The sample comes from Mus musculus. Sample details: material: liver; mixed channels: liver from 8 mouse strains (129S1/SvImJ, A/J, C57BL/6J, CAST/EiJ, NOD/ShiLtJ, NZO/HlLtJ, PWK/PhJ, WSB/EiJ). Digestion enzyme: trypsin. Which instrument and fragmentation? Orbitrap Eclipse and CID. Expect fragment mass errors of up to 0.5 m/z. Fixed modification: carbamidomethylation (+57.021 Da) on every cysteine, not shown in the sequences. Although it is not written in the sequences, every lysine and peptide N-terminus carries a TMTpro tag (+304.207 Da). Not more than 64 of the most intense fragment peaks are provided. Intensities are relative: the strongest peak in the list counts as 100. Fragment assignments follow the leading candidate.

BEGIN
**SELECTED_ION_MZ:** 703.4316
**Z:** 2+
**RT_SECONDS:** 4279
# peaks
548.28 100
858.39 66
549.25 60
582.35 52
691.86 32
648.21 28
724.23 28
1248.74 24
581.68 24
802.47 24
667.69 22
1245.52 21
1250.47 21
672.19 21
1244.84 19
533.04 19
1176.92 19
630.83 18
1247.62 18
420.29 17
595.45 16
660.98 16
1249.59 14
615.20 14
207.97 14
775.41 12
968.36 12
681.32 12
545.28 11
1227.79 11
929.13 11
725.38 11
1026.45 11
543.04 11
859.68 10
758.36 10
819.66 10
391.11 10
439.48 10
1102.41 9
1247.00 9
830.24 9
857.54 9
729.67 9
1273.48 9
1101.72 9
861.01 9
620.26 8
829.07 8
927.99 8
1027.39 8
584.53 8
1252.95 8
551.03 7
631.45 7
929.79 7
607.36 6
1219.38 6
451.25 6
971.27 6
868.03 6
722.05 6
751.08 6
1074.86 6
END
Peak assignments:
| m/z | ion |
|---|---|
| 420.29 | b1 |
| 451.25 | y1 |
| 548.28 | y2 |
| 620.26 | a3 |
| 648.21 | b3 |
| 758.36 | y4 |
| 857.54 | y5 |
| 858.39 | b5 |
Likeliest peptide: DT[Formyl]VPIPK
Match confidence: 90%
Next best: none
Mods: formylation on T2; Elemental formula: C52[13C]14H110N10[15N]4O18; Theoretical neutral mass: 1404.8474 Da; Cleavages seen: 5 of 6; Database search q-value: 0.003; Source protein: Phosphoenolpyruvate carboxykinase, cytosolic [GTP] (Pck1, Q9Z2V4); Protein positions: 101-107; Protein's organism: Mus musculus; Observed mass: 1404.849 Da